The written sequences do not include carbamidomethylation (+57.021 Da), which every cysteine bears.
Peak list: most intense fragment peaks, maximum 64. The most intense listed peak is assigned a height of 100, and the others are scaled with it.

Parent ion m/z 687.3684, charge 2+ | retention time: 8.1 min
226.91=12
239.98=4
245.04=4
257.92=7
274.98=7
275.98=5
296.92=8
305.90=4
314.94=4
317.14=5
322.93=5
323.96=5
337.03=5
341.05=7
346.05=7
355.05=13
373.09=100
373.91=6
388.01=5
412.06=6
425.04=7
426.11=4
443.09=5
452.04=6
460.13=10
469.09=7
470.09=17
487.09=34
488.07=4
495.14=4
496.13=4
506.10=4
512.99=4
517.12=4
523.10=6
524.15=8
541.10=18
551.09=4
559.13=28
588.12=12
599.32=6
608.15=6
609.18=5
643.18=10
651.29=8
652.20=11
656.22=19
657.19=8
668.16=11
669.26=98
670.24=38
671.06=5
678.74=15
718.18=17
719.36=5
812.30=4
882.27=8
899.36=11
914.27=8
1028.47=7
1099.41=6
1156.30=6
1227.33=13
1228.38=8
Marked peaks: 559.13: y6, 656.22: y7, 541.10: y6-H2O or b11-H2O²⁺, 718.18: b7, 1227.33: b13, 652.20: y13²⁺, 899.36: y9, 643.18: y13-H2O²⁺ or y13-NH3²⁺, 460.13: y5, 914.27: b9, 1228.38: b13 isotope, 657.19: y7 isotope, 882.27: y9-NH3, 1028.47: b10, 346.05: y4, 274.98: y3, 257.92: y3-NH3, 1099.41: b11, 608.15: y12²⁺, 1156.30: b12, 719.36: b7 isotope, 443.09: y5-NH3, 812.30: y8
Likeliest peptide: ASSTQSRPVNAGAK 90%
Modified residues: none
Elemental formula: C55H96N20O21
Theoretical neutral mass: 1372.7059 Da
Precursor mass error: +11.9 ppm
Intensity explained: 31%
Bonds covered: 11 of 13
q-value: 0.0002
Observed mass: 1372.722 Da

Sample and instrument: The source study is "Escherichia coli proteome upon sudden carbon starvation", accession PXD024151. The biological source of the sample is Escherichia coli. The study compares the proteome of Escherichia coli in exponential growth in LB with cells that were suddenly shifted to carbon-free M9 salts for 4 hours. Each condition has two biological replicates, analysed label-free. Experimental condition: material: cells. Enzyme used for proteolysis: trypsin. Measured on LTQ Orbitrap Elite (CID). MS2 resolution: low (0.5 m/z tolerance).